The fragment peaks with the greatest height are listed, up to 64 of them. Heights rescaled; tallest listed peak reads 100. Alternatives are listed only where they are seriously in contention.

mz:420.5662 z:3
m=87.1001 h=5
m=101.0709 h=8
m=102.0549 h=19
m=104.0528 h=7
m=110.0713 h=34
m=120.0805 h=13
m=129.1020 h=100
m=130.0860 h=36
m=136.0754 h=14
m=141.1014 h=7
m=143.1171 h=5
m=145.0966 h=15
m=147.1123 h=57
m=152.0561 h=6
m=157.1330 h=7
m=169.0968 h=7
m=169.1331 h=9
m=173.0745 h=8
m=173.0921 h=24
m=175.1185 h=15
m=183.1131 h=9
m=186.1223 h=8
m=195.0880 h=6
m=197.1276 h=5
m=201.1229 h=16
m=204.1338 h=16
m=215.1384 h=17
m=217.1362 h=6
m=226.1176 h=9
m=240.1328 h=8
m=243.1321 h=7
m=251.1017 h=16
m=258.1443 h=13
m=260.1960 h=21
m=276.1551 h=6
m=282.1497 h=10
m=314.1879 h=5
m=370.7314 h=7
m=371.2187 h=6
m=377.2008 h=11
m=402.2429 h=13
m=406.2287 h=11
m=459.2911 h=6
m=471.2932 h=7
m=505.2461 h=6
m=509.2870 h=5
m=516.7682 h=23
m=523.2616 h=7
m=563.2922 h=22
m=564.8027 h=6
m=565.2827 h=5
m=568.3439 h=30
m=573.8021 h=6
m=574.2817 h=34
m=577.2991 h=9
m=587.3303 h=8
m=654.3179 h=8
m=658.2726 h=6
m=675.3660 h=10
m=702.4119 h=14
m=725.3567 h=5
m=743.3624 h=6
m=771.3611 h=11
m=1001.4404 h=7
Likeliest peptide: IEVDKN(+0.98)GKDIK
Reliability: possible
Other candidates: IEVDKN(+0.98)GKDLK (possible)
Leucine and isoleucine cannot be told apart here.
Neutral mass: 1258.677 Da
Interpreted peaks (best match):
| m/z | ion |
|---|---|
| 102.0549 | imm(E) |
| 129.1020 | y(1)-H2O |
| 130.0860 | y(1)-NH3 |
| 147.1123 | y(1) |
| 215.1384 | a(2) |
| 243.1321 | b(2) |
| 260.1960 | y(2) |
| 564.8027 | y(10)-H2O^2+ |
| 573.8021 | y(10)^2+ |
| 675.3660 | y(6) |

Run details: Organisms in this study: Macaca mulatta and Rattus norvegicus. Recorded for this sample: material: dorsolateral prefrontal cortex; time: 25.3 years of age; age group: aged; extract: heat-stable fraction, total lysate (unenriched). Cleavage enzyme: trypsin. The mass spectrometer was Q Exactive.